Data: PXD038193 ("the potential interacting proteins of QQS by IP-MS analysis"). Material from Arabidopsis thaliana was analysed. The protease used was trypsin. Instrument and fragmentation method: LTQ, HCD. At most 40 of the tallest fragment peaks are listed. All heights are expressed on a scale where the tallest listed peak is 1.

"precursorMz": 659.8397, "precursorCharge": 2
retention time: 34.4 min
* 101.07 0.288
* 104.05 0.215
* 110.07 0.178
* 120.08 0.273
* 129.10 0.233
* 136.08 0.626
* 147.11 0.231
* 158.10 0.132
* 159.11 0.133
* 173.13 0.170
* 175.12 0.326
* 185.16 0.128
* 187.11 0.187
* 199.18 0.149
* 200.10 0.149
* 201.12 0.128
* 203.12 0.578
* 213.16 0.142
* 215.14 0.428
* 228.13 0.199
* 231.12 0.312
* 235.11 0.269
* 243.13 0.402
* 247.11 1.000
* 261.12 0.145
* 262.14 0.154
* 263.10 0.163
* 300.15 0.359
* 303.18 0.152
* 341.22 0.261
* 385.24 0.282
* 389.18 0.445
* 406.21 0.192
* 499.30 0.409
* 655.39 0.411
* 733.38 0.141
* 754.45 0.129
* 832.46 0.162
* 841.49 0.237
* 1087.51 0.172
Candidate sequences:
  DFSQSVGVPNIR, 0.99
Modified residues: none
Error: -2.2 ppm
Order taken from the database: D1-F2, S3-Q4, G7-V8, P9-I11
Peak annotations:
* 101.07 0.288 immonium Q
* 104.05 0.215 unassigned
* 110.07 0.178 unassigned
* 120.08 0.273 immonium F
* 129.10 0.233 unassigned
* 136.08 0.626 unassigned
* 147.11 0.231 unassigned
* 158.10 0.132 unassigned
* 159.11 0.133 unassigned
* 173.13 0.170 unassigned
* 175.12 0.326 y1
* 185.16 0.128 unassigned
* 187.11 0.187 unassigned
* 199.18 0.149 unassigned
* 200.10 0.149 unassigned
* 201.12 0.128 unassigned
* 203.12 0.578 unassigned
* 213.16 0.142 unassigned
* 215.14 0.428 unassigned
* 228.13 0.199 unassigned
* 231.12 0.312 unassigned
* 235.11 0.269 a2
* 243.13 0.402 unassigned
* 247.11 1.000 unassigned
* 261.12 0.145 unassigned
* 262.14 0.154 unassigned
* 263.10 0.163 b2
* 300.15 0.359 unassigned
* 303.18 0.152 unassigned
* 341.22 0.261 unassigned
* 385.24 0.282 unassigned
* 389.18 0.445 unassigned
* 406.21 0.192 unassigned
* 499.30 0.409 y4
* 655.39 0.411 y6
* 733.38 0.141 unassigned
* 754.45 0.129 y7
* 832.46 0.162 unassigned
* 841.49 0.237 y8
* 1087.51 0.172 unassigned